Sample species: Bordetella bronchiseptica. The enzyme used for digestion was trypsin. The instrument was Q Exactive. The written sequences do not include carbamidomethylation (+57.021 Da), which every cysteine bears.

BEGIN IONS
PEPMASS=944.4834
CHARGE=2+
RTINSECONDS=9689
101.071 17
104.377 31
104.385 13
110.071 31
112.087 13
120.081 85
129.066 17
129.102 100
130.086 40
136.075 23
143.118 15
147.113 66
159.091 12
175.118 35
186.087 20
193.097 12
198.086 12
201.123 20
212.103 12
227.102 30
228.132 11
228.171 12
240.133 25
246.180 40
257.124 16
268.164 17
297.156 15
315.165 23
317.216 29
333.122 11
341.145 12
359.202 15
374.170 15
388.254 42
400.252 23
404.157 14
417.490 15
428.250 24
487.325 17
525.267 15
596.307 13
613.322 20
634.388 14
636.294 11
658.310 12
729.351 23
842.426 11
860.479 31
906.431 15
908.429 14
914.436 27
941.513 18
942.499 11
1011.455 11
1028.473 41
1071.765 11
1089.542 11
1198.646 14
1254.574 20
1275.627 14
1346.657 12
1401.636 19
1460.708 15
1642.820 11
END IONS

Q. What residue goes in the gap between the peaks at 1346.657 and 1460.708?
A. Taking the difference yields 114.051, in agreement with asparagine (N), residue mass 114.043.

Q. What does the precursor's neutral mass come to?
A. 1886.952 Da. Working: subtract the proton mass 1.00728 from the m/z, then multiply by 2.

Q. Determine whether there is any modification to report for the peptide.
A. None to report.

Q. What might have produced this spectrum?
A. KGEINAWDNPEFVAAVK, probability 0.99

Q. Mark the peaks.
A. y1 (147.113) | y2 (246.180) | y3 (317.216) | y4 (388.254) | y5 (487.325) | y6 (634.388) | y8 (860.479) | y10 (1089.542) | y11 (1275.627) | y12 (1346.657) | y13 (1460.708) | b3 (315.165) | b4 (428.250) | b6 (613.322) | b8 (914.436) | b9 (1028.473) | b11 (1254.574) | b12 (1401.636) | y1-H2O (129.102) | y1-NH3 (130.086) | y2-H2O (228.171) | b3-H2O (297.156) | b5-NH3 (525.267) | b6-NH3 (596.307) | b9-NH3 (1011.455) | a4 (400.252) | internal NA (186.087) | internal NP (212.103) | internal PE (227.102) | internal IN (228.132) | internal NPE (341.145) | internal PEF (374.170) | imm. F (120.081) | imm. W (159.091)

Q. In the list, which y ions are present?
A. y1, y2, y3, y4, y5, y6, y8, y10, y11, y12 and y13.

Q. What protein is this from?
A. Isochorismatase family protein (L490_0736, A0ABR4RGH2), residues 150 to 166.

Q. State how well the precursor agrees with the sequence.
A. -0.2 ppm, based on a calculated m/z of 944.4836.

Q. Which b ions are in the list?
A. b3, b4, b6, b8, b9, b11 and b12.